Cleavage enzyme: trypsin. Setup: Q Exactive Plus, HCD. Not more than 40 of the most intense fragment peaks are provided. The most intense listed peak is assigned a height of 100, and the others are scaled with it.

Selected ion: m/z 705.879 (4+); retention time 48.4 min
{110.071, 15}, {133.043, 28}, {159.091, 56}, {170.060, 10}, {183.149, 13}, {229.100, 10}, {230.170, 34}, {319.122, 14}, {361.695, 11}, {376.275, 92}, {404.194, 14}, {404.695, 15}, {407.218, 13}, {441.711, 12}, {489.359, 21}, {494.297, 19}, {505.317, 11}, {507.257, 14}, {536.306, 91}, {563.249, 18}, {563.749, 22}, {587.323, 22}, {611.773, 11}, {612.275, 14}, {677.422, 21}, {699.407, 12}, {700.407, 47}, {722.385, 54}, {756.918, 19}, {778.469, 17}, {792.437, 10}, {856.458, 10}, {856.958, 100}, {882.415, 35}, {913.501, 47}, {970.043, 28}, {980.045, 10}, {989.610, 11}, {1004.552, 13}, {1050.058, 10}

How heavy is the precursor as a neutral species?
2819.487 Da, calculated as (m/z − 1.00728) × 4.

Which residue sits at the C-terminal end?
K (lysine).

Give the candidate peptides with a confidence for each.
(+229.16)-LN(+0.98)ELPQDK(+229.16)DAEILC(+57.02)WC(+57.02)K(+229.16) (good, 95%)

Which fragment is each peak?
| m/z | ion |
|---|---|
| 133.043 | imm(C(cam)) |
| 159.091 | imm(W) |
| 230.170 | intact tag |
| 361.695 | y3^2 |
| 376.275 | y1 |
| 441.711 | y4^2 |
| 536.306 | y2 |
| 587.323 | b3 |
| 699.407 | b8^2 |
| 700.407 | b4 |
| 722.385 | y3 |
| 756.918 | b9^2 |
| 792.437 | b10^2 |
| 856.958 | b11^2 |
| 882.415 | y4 |
| 913.501 | b12^2 |
| 970.043 | b13^2 |
| 1050.058 | b14^2 |

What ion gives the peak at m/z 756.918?
For m/z 756.918, the assignment is b9^2: the first 9 residues (LNELPQDKD), charge 2+.